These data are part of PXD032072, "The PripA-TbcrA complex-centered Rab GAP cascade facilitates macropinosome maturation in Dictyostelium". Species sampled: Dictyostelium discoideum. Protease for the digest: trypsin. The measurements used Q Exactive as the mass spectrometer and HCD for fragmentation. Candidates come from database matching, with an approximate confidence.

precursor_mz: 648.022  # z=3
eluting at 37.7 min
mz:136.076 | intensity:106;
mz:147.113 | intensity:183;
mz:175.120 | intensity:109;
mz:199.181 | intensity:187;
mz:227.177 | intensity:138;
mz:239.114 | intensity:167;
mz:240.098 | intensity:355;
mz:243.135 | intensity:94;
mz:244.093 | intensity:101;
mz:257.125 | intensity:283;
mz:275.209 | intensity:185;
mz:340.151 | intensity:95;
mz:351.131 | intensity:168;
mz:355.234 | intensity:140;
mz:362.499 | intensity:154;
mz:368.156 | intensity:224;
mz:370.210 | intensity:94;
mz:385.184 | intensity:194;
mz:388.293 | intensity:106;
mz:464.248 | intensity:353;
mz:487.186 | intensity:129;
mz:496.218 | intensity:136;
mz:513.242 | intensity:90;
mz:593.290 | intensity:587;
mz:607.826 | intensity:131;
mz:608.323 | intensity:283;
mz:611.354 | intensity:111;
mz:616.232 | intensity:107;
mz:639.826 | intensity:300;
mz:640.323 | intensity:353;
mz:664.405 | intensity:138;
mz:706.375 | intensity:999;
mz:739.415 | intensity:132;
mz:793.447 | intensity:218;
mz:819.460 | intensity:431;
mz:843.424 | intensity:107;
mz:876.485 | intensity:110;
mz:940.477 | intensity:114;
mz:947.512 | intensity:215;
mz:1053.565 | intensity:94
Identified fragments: y1 = 175.120 | a2 = 199.181 | b2 = 227.177 | LE internal = 243.135 | QQ internal = 257.125 | b3 = 355.234 | LQQ internal = 370.210 | QQQ internal = 385.184 | y4 = 464.248 | QQQQ internal = 513.242 | y5 = 593.290 | b5 = 611.354 | y6 = 706.375 | b6 = 739.415 | y7 = 819.460 | y8 = 947.512
Putative peptide: LLQQQQQQQILESTTR 99%
Molecular formula: C81H140N26O29 | Theoretical neutral mass: 1941.0280 Da | Intensity explained: 51% | Source protein: PH domain-containing protein DDB_G0275795 (DDB_G0275795, Q1ZXL0) | Organism: Dictyostelium discoideum | Neutral mass: 1941.044 Da | Cleavage: one end was not made by the enzyme | Residues the ladder does not order: S13-T15